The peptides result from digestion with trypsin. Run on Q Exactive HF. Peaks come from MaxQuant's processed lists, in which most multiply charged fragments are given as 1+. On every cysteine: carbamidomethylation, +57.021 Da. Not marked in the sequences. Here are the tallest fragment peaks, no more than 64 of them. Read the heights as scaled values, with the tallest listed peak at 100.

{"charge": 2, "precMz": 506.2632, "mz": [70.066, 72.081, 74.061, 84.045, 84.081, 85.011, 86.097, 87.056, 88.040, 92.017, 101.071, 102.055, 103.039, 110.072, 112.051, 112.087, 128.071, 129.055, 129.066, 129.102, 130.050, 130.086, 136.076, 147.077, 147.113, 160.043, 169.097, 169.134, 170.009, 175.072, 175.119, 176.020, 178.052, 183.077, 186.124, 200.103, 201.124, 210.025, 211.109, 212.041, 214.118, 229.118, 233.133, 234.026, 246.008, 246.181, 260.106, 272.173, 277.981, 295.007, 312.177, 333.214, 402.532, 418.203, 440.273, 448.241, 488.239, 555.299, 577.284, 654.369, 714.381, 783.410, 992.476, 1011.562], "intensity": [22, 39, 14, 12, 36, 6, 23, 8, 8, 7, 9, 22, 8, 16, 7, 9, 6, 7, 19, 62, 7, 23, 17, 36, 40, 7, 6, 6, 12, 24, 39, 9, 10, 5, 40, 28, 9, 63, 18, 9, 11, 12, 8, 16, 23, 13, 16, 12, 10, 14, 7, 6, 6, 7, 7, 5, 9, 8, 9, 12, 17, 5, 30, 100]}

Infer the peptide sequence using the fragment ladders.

A neutral mass of 1010.512 Da follows from the precursor at m/z 506.2632 with charge 2+.

From a start of water plus a proton (19.018), the y ions read from the C-terminal end:
y1 175.119: +156.101 = R
y2 312.177: +137.058 = H
y3 440.273: +128.096 = K
y4 555.299: +115.026 = D
y5 654.369: +99.070 = V
y6 783.410: +129.041 = E
End of the y ladder to MH+: 228.11 = maybe D + L/I, or E + V, or M + P; order not shown

b series, read from the N-terminus, starting from a proton (1.007):
b1 130.050: +129.043 = perhaps E
b2 229.118: +99.068 = V

These steps get as far as (129.043 Da)VEVDKHR, leaving the gaps open.

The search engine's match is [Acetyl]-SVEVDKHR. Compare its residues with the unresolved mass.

129.043: [Acetyl]-S, 129.043 by calculation
The whole peptide comes to 1010.515 Da, against 1010.512 measured.

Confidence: high, 99%
Annotated peaks: y1 = 175.119, y2 = 312.177, y3 = 440.273, y4 = 555.299, y5 = 654.369, y6 = 783.410, b1 = 130.050, b2 = 229.118, b2-H2O = 211.109, a1 = 102.055, a2 = 201.124, Imm-V = 72.081, Imm-E-H2O = 84.045, Imm-K-NH3 = 84.081, Imm-D = 88.040, Imm-H = 110.072, Imm-R-NH3 = 112.087